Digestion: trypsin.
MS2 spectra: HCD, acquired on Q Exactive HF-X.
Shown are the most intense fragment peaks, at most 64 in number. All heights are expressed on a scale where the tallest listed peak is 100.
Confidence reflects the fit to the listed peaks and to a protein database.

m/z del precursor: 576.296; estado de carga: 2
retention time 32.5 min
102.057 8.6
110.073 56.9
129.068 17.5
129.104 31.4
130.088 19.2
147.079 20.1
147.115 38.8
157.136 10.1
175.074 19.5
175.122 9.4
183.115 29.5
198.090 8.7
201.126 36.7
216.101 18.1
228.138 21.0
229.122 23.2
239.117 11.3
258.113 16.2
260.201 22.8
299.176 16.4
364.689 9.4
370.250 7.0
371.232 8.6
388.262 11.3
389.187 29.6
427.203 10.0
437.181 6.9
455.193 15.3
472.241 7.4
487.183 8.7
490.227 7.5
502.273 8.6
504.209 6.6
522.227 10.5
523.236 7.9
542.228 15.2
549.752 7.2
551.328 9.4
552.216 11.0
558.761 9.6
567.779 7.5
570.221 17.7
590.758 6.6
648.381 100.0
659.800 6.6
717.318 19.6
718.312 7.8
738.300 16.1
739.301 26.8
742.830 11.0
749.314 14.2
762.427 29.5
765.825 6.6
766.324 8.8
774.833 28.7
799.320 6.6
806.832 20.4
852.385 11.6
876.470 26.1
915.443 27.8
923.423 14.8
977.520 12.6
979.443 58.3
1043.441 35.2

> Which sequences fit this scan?
1. SSTNNPYQIK	99%

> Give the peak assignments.
129.104: y1-H2O
130.088: y1-NH3
147.079: a2
147.115: y1
175.074: b2
258.113: b3-H2O
260.201: y2
370.250: y3-H2O
371.232: y3-NH3
388.262: y3
389.187: internal-PYQ
427.203: internal-TNNP
487.183: b5-NH3
502.273: internal-PYQI
504.209: b5
551.328: y4
567.779: precursor-NH3++
648.381: y5
762.427: y6
876.470: y7
977.520: y8